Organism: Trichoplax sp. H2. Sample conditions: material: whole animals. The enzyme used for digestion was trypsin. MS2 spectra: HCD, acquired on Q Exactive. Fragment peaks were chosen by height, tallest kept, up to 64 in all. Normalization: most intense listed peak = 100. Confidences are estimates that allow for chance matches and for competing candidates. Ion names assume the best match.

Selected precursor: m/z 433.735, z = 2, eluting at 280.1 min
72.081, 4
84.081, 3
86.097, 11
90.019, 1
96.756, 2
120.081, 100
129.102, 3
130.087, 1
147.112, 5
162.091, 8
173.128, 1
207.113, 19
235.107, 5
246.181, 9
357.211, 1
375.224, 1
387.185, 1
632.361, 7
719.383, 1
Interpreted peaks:
| m/z | ion |
|---|---|
| 147.112 | y1 +K |
| 246.181 | y2 +V |
| 375.224 | y3 +E |
| 632.361 | y6 +GSI |
| 235.107 | b2 +FS |
| 129.102 | y1-H2O |
| 130.087 | y1-NH3 |
| 357.211 | y3-H2O |
| 207.113 | a2 |
| 387.185 | int GSIE |
| 72.081 | imm(V) |
| 84.081 | imm(K-NH3) |
| 86.097 | imm(L/I) |
| 120.081 | imm(F) |
Likeliest peptide: FSGSIEVK (confident)
Modified residues: none | Elemental formula: C39H63N9O13 | Bond coverage: 4 of 7 | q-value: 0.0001 | Source protein: Glyceraldehyde-3-phosphate dehydrogenase (TRIADDRAFT_64020, B3RZS0) | Residues: 54-61 | Precursor neutral mass: 865.455 Da | Stretches of unproven order: F1-S2, G3-I5